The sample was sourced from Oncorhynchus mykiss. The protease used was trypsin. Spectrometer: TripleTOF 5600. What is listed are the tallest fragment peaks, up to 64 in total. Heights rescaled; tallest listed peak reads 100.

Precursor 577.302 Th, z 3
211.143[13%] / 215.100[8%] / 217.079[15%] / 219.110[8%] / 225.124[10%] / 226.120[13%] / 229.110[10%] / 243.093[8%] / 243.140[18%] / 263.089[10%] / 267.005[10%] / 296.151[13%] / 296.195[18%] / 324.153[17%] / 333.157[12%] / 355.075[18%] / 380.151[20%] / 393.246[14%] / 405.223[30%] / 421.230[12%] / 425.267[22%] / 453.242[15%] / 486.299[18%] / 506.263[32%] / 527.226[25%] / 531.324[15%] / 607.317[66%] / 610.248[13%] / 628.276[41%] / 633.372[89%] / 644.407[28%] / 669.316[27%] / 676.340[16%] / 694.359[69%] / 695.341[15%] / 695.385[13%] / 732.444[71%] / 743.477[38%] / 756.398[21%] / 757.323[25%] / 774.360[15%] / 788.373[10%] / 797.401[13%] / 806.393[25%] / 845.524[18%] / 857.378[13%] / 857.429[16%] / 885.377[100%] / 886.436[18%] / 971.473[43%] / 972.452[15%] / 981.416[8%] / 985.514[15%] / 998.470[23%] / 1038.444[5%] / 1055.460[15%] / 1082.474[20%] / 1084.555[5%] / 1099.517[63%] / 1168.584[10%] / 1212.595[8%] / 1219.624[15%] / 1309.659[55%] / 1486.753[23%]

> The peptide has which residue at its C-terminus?
Residue: lysine (K).

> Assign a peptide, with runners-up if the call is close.
(ac)-AEHFTEQIVFNKPK (prob. 0.99)

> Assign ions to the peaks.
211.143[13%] [unknown] / 215.100[8%] [a2] / 217.079[15%] [unknown] / 219.110[8%] [unknown] / 225.124[10%] [unknown] / 226.120[13%] [unknown] / 229.110[10%] [unknown] / 243.093[8%] [b2] / 243.140[18%] [unknown] / 263.089[10%] [unknown] / 267.005[10%] [unknown] / 296.151[13%] [unknown] / 296.195[18%] [unknown] / 324.153[17%] [unknown] / 333.157[12%] [unknown] / 355.075[18%] [unknown] / 380.151[20%] [b3] / 393.246[14%] [unknown] / 405.223[30%] [unknown] / 421.230[12%] [unknown] / 425.267[22%] [unknown] / 453.242[15%] [unknown] / 486.299[18%] [y4] / 506.263[32%] [unknown] / 527.226[25%] [b4] / 531.324[15%] [unknown] / 607.317[66%] [unknown] / 610.248[13%] [unknown] / 628.276[41%] [b5] / 633.372[89%] [y5] / 644.407[28%] [unknown] / 669.316[27%] [unknown] / 676.340[16%] [unknown] / 694.359[69%] [unknown] / 695.341[15%] [unknown] / 695.385[13%] [unknown] / 732.444[71%] [y6] / 743.477[38%] [unknown] / 756.398[21%] [unknown] / 757.323[25%] [b6] / 774.360[15%] [unknown] / 788.373[10%] [unknown] / 797.401[13%] [unknown] / 806.393[25%] [unknown] / 845.524[18%] [y7] / 857.378[13%] [a7] / 857.429[16%] [unknown] / 885.377[100%] [b7] / 886.436[18%] [unknown] / 971.473[43%] [unknown] / 972.452[15%] [unknown] / 981.416[8%] [b8-NH3] / 985.514[15%] [unknown] / 998.470[23%] [b8] / 1038.444[5%] [unknown] / 1055.460[15%] [unknown] / 1082.474[20%] [unknown] / 1084.555[5%] [unknown] / 1099.517[63%] [unknown] / 1168.584[10%] [unknown] / 1212.595[8%] [unknown] / 1219.624[15%] [unknown] / 1309.659[55%] [unknown] / 1486.753[23%] [b12]

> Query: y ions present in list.
y4, y5, y6 and y7.

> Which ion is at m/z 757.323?
Ion: b6. m/z: 757.323. Corresponds to the first 6 residues (AEHFTE), charge 1+.

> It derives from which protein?
Adenosine deaminase (LOC110532631, A0A8C7SDE9), residues 43 to 56; number of other genes with the same peptide: 5.